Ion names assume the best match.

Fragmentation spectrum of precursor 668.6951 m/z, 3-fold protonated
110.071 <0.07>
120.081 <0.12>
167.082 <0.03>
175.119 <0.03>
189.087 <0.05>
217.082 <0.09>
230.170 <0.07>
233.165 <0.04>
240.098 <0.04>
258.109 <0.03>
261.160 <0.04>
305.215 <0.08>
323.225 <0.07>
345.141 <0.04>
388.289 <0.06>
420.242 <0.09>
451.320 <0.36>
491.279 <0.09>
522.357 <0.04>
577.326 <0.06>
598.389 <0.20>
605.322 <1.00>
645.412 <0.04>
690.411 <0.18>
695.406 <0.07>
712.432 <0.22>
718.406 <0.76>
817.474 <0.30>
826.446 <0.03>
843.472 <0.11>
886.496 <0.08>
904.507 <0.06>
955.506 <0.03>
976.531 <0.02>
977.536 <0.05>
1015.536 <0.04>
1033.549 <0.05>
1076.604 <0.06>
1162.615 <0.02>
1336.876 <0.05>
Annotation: 120.081 [imm F]; 189.087 [internal SE-CO]; 217.082 [internal SE]; 240.098 [internal EQ-H2O]; 258.109 [internal EQ]; 305.215 [cleaved tag]; 345.141 [internal SEQ]; 420.242 [b_1]; 451.320 [y_1]; 491.279 [b_2]; 577.326 [a_3]; 598.389 [y_2]; 605.322 [b_3]; 690.411 [a_4]; 695.406 [y_3-NH3]; 712.432 [y_3]; 718.406 [b_4]; 817.474 [b_5]; 826.446 [y_4-NH3]; 843.472 [y_4]; 886.496 [b_6-H2O]; 904.507 [b_6]; 1015.536 [b_7-H2O]; 1033.549 [b_7]
Peptide matches:
#1 [+304.2071]-DANIVSEQMNFK[+304.2071] - firm
Mods: a TMTpro tag on the N-terminus and a TMTpro tag on K12 | Molecular formula: C75[13C]14H144N18[15N]4O27S | Calculated mass: 2003.0643 Da | Precursor error: -0.4 ppm | Bond coverage: 11 of 11 | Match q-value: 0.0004 | Observed mass: 2003.063 Da | Residues the ladder does not order: none

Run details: The sample was prepared from Rattus norvegicus. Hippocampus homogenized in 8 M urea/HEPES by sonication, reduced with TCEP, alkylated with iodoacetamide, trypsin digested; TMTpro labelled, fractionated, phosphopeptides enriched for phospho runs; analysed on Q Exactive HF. Recorded for this sample: material: hippocampus; time: young adult (8 weeks old at start); tmt mix: ethanol gavage and water gavage rats; fraction: 1. The sample was digested using trypsin. The peptides were measured on Q Exactive HF.